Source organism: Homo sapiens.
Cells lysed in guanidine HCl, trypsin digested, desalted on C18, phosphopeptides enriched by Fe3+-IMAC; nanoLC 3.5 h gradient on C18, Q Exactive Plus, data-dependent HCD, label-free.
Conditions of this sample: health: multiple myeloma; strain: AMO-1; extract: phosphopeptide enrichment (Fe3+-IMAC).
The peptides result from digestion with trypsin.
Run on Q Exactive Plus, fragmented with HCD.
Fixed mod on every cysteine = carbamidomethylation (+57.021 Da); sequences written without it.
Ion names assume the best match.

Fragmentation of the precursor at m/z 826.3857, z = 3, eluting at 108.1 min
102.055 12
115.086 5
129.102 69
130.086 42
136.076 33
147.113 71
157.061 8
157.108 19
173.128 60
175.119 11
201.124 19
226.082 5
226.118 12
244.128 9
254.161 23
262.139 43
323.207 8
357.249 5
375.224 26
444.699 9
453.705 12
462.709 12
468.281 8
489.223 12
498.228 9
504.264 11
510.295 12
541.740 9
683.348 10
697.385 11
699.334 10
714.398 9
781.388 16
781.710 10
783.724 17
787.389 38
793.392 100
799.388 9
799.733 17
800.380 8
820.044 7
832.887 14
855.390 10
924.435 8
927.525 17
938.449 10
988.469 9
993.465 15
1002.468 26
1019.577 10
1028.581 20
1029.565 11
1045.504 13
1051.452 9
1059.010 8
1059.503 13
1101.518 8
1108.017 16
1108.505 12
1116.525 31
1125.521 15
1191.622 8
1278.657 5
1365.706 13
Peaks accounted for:
immonium E	102.055
y1-H2O	129.102
y1-NH3	130.086
immonium Y	136.076
y1	147.113
y2-H2O	244.128
b2	254.161
y2	262.139
y3	375.224
y4	504.264
y12++	683.348
y6-NH3	697.385
b7	699.334
y6	714.398
precursor-H3PO4+++	793.392
precursor-H2O+++	820.044
b17-H3PO4++	832.887
b9-H3PO4	855.390
y8	927.525
b20-H3PO4++	1002.468
y9	1028.581
b20++	1051.452
b21-H3PO4++	1059.010
b21-H3PO4++ 13C	1059.503
b21++	1108.017
b22-H3PO4++	1116.525
y10	1191.622
y11	1278.657
y12	1365.706
Peptide: RPPSSSSSS(ph)SASSYTGRPIELDK via the M+1 peak (0.30) or RPPSSSSS(ph)SSASSYTGRPIELDK via the M+1 peak (0.25) or RPPSSSSSSS(ph)ASSYTGRPIELDK via the M+1 peak (0.15) or RPPS(ph)SSSSSSASSYTGRPIELDK via the M+1 peak (0.10) or anything else (0.20)
The peaks do not settle the modification site.